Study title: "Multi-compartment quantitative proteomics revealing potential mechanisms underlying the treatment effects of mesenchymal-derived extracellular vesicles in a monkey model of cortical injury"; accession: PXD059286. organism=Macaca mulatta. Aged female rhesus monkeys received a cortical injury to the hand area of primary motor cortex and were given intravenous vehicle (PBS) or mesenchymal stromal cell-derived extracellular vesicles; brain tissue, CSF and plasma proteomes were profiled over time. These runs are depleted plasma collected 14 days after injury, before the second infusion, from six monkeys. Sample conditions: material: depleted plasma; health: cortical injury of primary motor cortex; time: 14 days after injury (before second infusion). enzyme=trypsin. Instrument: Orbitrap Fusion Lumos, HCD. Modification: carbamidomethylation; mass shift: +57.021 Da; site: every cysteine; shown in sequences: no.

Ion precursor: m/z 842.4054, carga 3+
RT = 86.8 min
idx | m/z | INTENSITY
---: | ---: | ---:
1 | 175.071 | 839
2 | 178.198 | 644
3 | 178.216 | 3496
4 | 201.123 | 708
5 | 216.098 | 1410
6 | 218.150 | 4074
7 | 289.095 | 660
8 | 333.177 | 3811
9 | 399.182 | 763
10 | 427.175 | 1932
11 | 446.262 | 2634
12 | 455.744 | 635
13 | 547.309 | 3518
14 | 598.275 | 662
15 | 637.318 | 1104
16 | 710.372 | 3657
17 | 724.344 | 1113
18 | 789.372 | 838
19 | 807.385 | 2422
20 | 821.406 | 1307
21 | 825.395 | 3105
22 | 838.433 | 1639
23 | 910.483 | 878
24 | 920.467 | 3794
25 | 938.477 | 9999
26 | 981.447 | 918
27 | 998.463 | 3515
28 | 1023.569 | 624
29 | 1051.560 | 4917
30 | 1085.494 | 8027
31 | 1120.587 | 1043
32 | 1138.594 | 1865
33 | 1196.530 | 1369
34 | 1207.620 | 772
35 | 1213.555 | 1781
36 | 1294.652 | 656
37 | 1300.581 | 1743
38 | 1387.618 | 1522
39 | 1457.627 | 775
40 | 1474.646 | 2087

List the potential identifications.
GMTHPLSTLISSSQSCQYTLDAK (high)

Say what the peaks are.
175.071 int(SS), 201.123 y2-NH3, 216.098 int(SQ), 218.150 y2, 289.095 int(CQ), 333.177 y3, 399.182 a4, 427.175 b4, 446.262 y4, 547.309 y5, 598.275 y10-H2O++, 637.318 b6, 710.372 y6, 724.344 b7, 807.385 b8-H2O, 821.406 y7-NH3, 825.395 b8, 838.433 y7, 910.483 a9, 920.467 b9-H2O, 938.477 b9, 998.463 y8, 1023.569 a10, 1051.560 b10, 1085.494 y9, 1120.587 b11-H2O, 1138.594 b11, 1196.530 y10-NH3, 1207.620 b12-H2O, 1213.555 y10, 1294.652 b13-H2O, 1300.581 y11, 1387.618 y12, 1457.627 y13-NH3, 1474.646 y13

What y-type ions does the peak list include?
y2, y3, y4, y5, y6, y7, y8, y9, y10, y11, y12 and y13.